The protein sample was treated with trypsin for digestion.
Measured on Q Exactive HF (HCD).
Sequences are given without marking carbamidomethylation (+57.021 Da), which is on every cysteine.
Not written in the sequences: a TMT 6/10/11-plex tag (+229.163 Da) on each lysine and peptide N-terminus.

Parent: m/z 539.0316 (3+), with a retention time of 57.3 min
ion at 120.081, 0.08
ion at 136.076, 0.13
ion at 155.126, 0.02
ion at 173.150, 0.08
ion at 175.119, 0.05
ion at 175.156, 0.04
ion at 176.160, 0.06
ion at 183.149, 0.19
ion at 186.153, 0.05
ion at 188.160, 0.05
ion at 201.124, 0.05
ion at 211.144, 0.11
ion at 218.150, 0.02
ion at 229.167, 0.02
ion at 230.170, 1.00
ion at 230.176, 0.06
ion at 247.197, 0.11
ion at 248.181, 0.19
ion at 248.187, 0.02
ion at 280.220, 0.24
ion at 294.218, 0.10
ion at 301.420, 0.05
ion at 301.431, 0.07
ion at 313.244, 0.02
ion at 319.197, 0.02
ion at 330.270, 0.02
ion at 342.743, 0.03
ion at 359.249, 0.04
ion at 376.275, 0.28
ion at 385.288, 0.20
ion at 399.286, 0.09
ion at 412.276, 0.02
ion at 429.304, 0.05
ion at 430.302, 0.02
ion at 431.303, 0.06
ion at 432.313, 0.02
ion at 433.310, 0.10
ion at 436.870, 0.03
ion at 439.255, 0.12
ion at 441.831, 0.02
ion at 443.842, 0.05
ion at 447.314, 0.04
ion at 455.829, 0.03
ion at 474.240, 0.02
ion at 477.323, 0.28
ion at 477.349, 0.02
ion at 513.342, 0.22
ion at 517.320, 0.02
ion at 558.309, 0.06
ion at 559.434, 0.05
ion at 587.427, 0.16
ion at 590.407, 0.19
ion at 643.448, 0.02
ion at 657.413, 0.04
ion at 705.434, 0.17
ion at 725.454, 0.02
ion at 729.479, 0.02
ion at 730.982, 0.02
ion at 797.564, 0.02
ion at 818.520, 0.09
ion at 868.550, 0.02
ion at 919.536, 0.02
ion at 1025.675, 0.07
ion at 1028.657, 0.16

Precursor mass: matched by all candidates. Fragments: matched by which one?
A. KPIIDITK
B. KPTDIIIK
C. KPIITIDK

The answer is A. Matched b and y ions: 14 for A, 5 for B and 10 for C.

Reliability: 99%
Peaks accounted for:
intact tag 230.170
y1 376.275
y2 477.323
b5^2+ 513.342
y3 590.407
y4 705.434
b1 587.427
y7 1028.657
int(PIID) 439.255
b1^2+ 294.218
b3^2+ 399.286
y5 818.520
b5 1025.675
a1 559.434
b4-NH3^2+ 447.314
y1-NH3 359.249
b4^2+ 455.829
b2^2+ 342.743
b3 797.564